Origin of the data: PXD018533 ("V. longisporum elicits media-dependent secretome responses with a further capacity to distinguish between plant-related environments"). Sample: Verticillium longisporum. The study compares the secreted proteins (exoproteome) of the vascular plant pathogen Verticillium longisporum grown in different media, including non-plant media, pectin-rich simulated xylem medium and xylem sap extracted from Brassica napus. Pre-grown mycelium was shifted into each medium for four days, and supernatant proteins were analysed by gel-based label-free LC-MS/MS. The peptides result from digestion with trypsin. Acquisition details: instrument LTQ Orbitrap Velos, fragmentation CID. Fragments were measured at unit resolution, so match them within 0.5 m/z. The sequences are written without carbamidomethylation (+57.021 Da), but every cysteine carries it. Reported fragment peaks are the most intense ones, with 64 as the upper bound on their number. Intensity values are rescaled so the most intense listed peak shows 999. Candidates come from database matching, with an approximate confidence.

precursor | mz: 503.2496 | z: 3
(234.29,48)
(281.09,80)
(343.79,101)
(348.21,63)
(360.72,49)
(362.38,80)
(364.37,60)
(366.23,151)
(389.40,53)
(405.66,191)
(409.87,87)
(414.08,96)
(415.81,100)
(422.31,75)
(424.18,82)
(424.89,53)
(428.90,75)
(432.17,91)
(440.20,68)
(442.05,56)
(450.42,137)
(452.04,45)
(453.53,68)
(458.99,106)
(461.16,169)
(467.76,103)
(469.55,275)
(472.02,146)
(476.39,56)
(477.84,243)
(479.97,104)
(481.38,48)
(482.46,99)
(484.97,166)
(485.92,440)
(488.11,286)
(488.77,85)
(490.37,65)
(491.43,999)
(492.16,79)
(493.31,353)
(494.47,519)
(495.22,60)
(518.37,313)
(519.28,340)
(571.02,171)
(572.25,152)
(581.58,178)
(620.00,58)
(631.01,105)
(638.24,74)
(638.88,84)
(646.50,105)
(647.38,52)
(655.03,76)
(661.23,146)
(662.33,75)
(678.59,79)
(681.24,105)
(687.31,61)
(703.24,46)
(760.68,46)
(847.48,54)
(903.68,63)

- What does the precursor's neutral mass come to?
  In daltons, 1506.727, from (m/z − 1.00728) × 3.

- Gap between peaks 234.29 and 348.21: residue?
  Gap: 113.92 | Match: asparagine (N) | Residue mass: 114.04

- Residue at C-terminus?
  Lysine, K.

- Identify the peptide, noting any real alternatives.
  VDKGSSSSGGQGINSK, secure, 99%

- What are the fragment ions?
  234.29: y2 | 348.21: y3 | 424.18: y9(2+) | 432.17: y14(3+) or b10(2+) | 461.16: y4 | 467.76: y10(2+) | 518.37: y5 | 646.50: y6 | 661.23: b7 | 662.33: b7 13C | 681.24: b15(2+) | 703.24: y7 | 847.48: y9

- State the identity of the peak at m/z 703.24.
  m/z 703.24, ion y7, the last 7 residues (GQGINSK), charge 1+.

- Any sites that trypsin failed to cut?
  1, namely after K3.

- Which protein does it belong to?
  Transcription factor CBF/NF-Y/archaeal histone domain-containing protein (BN1723_008919, A0A0G4KK36), residues 1085 to 1100; it is shared, with other genes numbering 1.